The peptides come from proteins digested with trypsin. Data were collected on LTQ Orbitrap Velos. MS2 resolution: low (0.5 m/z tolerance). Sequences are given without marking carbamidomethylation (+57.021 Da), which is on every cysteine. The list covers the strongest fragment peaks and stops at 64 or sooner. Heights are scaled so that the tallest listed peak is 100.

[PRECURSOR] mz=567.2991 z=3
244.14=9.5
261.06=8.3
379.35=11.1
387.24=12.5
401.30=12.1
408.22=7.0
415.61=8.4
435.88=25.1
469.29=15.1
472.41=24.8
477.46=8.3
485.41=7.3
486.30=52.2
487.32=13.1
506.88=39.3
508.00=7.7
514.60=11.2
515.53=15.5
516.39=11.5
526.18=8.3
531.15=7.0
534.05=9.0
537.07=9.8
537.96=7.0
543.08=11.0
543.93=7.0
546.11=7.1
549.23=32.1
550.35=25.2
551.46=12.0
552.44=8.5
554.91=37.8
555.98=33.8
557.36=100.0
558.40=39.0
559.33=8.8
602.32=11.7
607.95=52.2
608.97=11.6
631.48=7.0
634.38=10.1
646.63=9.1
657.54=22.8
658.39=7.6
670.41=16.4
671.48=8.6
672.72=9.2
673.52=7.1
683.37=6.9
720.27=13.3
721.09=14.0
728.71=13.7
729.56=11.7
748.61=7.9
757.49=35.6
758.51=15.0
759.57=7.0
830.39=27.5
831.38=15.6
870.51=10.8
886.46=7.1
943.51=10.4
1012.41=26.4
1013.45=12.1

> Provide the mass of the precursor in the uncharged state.
Neutral mass = 3 × (m/z − 1.00728) = 1698.875 Da.

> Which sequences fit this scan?
MEFPEPVISLAIEPK (confidence 99%)

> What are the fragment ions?
  244.14 y2
  261.06 b2
  379.35 y7^2+
  408.22 b3
  415.61 b7^2+
  435.88 y8^2+
  469.29 y4-NH3
  472.41 b8^2+
  485.41 y9^2+
  486.30 y4
  487.32 y4 M+1
  506.88 b9-H2O^2+
  534.05 y10^2+
  557.36 y5
  558.40 y5 M+1
  607.95 b11^2+
  634.38 b5
  670.41 y6
  671.48 y6 M+1
  757.49 y7
  758.51 y7 M+1
  830.39 b7
  831.38 b7 M+1
  870.51 y8
  943.51 b8

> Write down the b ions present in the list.
b2, b3, b5, b7, b8 and b11.

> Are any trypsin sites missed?
Zero.